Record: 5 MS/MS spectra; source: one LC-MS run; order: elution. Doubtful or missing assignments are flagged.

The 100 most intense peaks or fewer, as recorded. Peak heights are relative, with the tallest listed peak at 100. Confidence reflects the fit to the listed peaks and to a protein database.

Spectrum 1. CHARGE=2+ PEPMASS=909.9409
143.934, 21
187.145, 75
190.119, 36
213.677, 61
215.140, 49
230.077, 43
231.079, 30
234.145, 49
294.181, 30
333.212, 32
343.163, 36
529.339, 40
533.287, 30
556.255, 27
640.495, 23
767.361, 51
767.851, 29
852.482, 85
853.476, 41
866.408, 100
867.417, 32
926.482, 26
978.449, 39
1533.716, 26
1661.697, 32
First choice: TIAPC[+57.0215]QK[+42.0106]AMQDAEVSK - 0.90
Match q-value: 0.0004 | Order taken from the database: T1-I2, P4-K7, A8-D11, A12-E13, S15-K16
Fragment assignments: 187.145 [a2]; 215.140 [b2]; 234.145 [y2]; 333.212 [y3]; 533.287 [y5]; 556.255 [internal-PC[+57.0215]QK[+42.0106]]; 767.361 [y13^2+]; 978.449 [y9]; 1533.716 [y13]

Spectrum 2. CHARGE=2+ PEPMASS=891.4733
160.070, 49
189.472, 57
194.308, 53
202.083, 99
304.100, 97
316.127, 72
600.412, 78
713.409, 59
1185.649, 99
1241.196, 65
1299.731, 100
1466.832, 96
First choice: NSNPALNDNLEK[+42.0106]GLLK - 0.85 or NSNPALNDNLEKGLLK[+42.0106] - 0.05
The site of the modification is ambiguous.
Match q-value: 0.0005 | Order taken from the database: N1-S2, P4-L6, N7-E11, K12-K16
Fragment assignments, taking the likeliest candidate: 202.083 [b2]; 316.127 [b3]; 600.412 [y5]; 1185.649 [y10]; 1466.832 [y13]

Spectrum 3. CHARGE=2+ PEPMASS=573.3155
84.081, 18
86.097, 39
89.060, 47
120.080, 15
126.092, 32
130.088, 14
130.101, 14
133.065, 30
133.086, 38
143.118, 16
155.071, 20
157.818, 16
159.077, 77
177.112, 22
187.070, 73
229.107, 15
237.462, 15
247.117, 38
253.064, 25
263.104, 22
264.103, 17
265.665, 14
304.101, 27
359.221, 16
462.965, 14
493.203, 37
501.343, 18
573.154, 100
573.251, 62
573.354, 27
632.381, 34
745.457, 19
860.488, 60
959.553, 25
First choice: DAVDLMK[+42.0106]ALK - 0.90 or DAVDLMKALK[+42.0106] - 0.05
The site of the modification is ambiguous.
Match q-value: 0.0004 | Order taken from the database: D1-A2, K7-K10
Fragment assignments, taking the likeliest candidate: 84.081 [imm(K-NH3)]; 86.097 [imm(L/I)]; 126.092 [imm(K(ac)-NH3)]; 130.088 [y1-NH3]; 143.118 [imm(K(ac))]; 159.077 [a2]; 187.070 [b2]; 501.343 [y4]; 632.381 [y5]; 745.457 [y6]; 860.488 [y7]; 959.553 [y8]

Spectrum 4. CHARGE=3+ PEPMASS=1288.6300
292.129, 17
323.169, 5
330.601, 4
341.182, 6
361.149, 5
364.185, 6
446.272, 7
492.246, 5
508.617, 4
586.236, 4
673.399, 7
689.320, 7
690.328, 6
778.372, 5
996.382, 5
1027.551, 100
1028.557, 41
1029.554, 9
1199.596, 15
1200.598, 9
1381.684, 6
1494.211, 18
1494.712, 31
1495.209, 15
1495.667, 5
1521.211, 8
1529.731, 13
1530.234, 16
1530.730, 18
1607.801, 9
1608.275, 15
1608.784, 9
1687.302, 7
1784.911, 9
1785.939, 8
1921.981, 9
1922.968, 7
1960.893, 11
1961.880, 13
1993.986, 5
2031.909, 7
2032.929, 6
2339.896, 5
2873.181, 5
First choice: SLYQSAGVAPESFEYIEAHGTGTK[+42.0106]VGDPQELNGITR - 0.90
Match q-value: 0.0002 | Order taken from the database: S1-Y3, S5-A6, G7-V8, P10-A18, G20-V25, G26-D27, P28-E30, L31-N32, G33-R36
Fragment assignments: 292.129 [internal-YQ]; 364.185 [b3]; 446.272 [y4]; 492.246 [b4]; 673.399 [y6]; 689.320 [b7-H2O]; 1027.551 [y9]; 1028.557 [y9 iso1]; 1029.554 [y9 iso2]; 1199.596 [y11]; 1200.598 [y11 iso1]; 1494.211 [y27^2+]; 1494.712 [y27^2+ iso1]; 1495.209 [y27^2+ iso2]; 1521.211 [y28-NH3^2+]; 1529.731 [y28^2+]; 1530.234 [y28^2+ iso1]; 1530.730 [y28^2+ iso2]; 1607.801 [y30^2+]; 1784.911 [y17]; 1921.981 [y18]; 1922.968 [y18 iso1]

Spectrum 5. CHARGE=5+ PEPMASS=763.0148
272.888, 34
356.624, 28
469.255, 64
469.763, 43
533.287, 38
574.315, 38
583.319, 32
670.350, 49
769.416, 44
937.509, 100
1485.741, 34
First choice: VDPVNFK[+42.0106]LLSHSLLVTLASHLPSDFTPAVHASLDK - 0.50 or [+42.0106]-VDPVNFKLLSHSLLVTLASHLPSDFTPAVHASLDK - 0.10 or anything else - 0.40
The site of the modification is ambiguous.
Fragment assignments, taking the likeliest candidate: 469.255 [y9^2+]; 533.287 [y5]; 670.350 [y6]; 769.416 [y7]; 937.509 [y9]

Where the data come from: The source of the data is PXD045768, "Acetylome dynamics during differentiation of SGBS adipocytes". Origin (species): Homo sapiens. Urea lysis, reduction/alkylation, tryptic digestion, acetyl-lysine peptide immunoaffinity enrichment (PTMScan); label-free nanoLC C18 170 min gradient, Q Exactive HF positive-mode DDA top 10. Sample conditions: strain: SGBS; material: differentiating adipocytes (cells); treatment: adipogenic differentiation; extract: acetyl-lysine immunoaffinity enriched peptides. enzyme=trypsin. MS instrument: Q Exactive HF.